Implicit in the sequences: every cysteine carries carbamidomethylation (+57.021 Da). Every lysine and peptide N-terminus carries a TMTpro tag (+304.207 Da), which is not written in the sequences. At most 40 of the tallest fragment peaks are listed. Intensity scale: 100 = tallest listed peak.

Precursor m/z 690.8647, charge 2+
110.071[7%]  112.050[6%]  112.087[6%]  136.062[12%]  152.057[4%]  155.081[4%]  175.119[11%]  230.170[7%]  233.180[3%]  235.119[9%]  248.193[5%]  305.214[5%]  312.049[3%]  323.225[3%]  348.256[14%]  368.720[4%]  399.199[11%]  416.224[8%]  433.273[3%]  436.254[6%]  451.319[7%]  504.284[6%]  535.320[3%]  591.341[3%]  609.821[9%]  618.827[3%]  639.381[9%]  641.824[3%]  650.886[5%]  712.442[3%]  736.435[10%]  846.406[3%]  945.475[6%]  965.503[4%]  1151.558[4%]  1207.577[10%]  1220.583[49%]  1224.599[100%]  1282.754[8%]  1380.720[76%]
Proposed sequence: MVSQSQPGSR
Confidence: 90%
Close rivals: none
PTMs: only the fixed ones
Monoisotopic mass: 1379.7152 Da
Matched intensity: 31%
Backbone bonds with an ion: 4 of 9
From protein: CLIP-associating protein 2 (Clasp2, Q99JD4)
Residues: 457-466
Organism: Rattus norvegicus
Measured neutral mass: 1379.715 Da
Assignments:
110.071[7%] [unknown]  112.050[6%] [unknown]  112.087[6%] [immonium R-NH3]  136.062[12%] [unknown]  152.057[4%] [unknown]  155.081[4%] [unknown]  175.119[11%] [y1]  230.170[7%] [unknown]  233.180[3%] [unknown]  235.119[9%] [unknown]  248.193[5%] [unknown]  305.214[5%] [tag ion]  312.049[3%] [unknown]  323.225[3%] [unknown]  348.256[14%] [unknown]  368.720[4%] [unknown]  399.199[11%] [y4-NH3]  416.224[8%] [y4]  433.273[3%] [unknown]  436.254[6%] [b1]  451.319[7%] [unknown]  504.284[6%] [unknown]  535.320[3%] [b2]  591.341[3%] [unknown]  609.821[9%] [unknown]  618.827[3%] [unknown]  639.381[9%] [unknown]  641.824[3%] [unknown]  650.886[5%] [unknown]  712.442[3%] [unknown]  736.435[10%] [unknown]  846.406[3%] [y8]  945.475[6%] [y9]  965.503[4%] [b6]  1151.558[4%] [unknown]  1207.577[10%] [unknown]  1220.583[49%] [unknown]  1224.599[100%] [unknown]  1282.754[8%] [unknown]  1380.720[76%] [prec]

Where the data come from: Sample source (organism): Rattus norvegicus. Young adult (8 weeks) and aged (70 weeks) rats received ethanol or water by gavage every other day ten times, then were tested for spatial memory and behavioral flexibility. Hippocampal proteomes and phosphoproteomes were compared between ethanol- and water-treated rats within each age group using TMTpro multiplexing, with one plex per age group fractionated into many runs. Experimental condition: material: hippocampus; time: aged (70 weeks old at start); extract: phosphopeptide enrichment; tmt mix: ethanol gavage and water gavage rats; fraction: 4. The sample was digested using trypsin. Acquisition instrument: Q Exactive HF.